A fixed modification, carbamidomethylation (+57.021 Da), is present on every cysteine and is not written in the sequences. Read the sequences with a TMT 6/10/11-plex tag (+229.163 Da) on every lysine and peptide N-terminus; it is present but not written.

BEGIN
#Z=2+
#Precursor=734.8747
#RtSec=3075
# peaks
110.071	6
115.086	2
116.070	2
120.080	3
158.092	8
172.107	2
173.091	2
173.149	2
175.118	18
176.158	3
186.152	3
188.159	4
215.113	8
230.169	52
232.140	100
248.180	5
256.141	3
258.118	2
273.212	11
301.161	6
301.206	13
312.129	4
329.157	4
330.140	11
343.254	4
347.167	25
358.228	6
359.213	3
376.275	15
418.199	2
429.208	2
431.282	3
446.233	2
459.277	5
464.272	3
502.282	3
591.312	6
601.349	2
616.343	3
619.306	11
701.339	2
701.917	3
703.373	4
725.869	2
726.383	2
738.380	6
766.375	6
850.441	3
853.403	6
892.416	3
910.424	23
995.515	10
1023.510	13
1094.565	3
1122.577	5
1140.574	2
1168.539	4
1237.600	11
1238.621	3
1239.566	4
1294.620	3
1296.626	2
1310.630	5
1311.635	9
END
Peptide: AGTCFSGLVN(deam)GR (99%)
Mods: deamidation on N10 | Chemical formula: C59[13C]4H102N17[15N]O20S | Calculated mass: 1467.7343 Da | Error: +0.4 ppm | Share of listed intensity explained: 78% | Protein match: Fibrillin-2 (Fbn2, Q61555) | Residues: 363-374 | Protein's organism: Mus musculus | Neutral mass: 1467.735 Da | Order taken from the database: none
Marked peaks:
ion	m/z
imm(F)	120.080
y1-NH3	158.092
y1	175.118
y2-NH3	215.113
tag ion	230.169
y2	232.140
a1	273.212
b1	301.206
y3-H2O	329.157
y3-NH3	330.140
y3	347.167
b2	358.228
y4-NH3	429.208
a3	431.282
y4	446.233
b3	459.277
a4	591.312
y6	616.343
b4	619.306
y7	703.373
precursor-H2O 2+	725.869
a5	738.380
b5	766.375
y8	850.441
b6	853.403
b7-H2O	892.416
b7	910.424
a8	995.515
b8	1023.510
b9	1122.577
y11	1168.539
b10	1237.600
b11	1294.620

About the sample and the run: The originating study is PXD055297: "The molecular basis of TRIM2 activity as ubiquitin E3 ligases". Species in the dataset: Homo sapiens and Mus musculus. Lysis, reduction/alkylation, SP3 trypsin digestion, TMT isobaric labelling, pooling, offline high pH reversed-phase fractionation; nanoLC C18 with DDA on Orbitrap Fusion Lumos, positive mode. Experimental condition: method: TMT isobaric labelling, high pH reversed-phase fractionation, nanoLC-MS/MS DDA; fraction: fraction 11. Cleavage enzyme: trypsin. Fragmentation was done with HCD.